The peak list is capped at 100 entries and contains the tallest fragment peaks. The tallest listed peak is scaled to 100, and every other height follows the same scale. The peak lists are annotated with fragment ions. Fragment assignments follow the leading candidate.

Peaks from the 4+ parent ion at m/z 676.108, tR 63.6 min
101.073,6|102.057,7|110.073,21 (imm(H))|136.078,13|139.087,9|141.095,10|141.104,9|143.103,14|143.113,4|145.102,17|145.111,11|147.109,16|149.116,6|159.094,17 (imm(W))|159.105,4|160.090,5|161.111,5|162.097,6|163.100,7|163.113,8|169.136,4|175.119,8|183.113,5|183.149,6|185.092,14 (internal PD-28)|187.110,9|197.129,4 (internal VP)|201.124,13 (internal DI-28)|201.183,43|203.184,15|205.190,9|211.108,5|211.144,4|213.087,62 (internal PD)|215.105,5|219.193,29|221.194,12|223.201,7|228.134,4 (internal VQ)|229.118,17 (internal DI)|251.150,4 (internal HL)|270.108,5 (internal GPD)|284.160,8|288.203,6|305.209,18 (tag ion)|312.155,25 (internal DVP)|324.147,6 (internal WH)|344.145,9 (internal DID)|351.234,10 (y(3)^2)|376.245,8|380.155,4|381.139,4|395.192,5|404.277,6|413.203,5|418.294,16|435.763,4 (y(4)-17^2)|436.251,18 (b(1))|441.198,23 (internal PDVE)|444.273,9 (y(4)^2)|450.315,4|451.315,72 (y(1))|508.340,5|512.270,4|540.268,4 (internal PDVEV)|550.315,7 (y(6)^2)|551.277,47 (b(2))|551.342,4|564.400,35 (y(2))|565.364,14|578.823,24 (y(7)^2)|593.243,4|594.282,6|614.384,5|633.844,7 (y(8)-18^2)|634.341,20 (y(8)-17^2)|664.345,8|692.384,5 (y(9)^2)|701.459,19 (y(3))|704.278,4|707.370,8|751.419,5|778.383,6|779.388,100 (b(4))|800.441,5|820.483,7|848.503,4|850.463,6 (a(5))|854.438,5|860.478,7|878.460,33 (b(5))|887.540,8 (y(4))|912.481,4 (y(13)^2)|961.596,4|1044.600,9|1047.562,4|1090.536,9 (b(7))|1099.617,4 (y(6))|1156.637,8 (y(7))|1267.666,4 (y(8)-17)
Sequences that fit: {"(itraq8)-MDIDVPDVEVQGPDWHLK(itraq8)": "very high"}
Mods: an iTRAQ 8-plex tag on the N-terminus and an iTRAQ 8-plex tag on K18
Chemical formula: C107[13C]14H189N29[15N]2O36S
Theoretical neutral mass: 2700.4043 Da
Bond coverage: 12 of 17
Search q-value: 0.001
Protein's organism: Homo sapiens
Order not shown by the fragments: I3-D4, P6-D7, V8-E9, V10-Q11, P13-D14

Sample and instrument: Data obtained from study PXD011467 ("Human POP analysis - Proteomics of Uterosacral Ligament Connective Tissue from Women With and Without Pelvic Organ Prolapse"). The sample originates from Homo sapiens. Experimental condition: material: uterosacral ligament connective tissue. Enzymatic digestion was performed using trypsin. Data acquired on Q Exactive.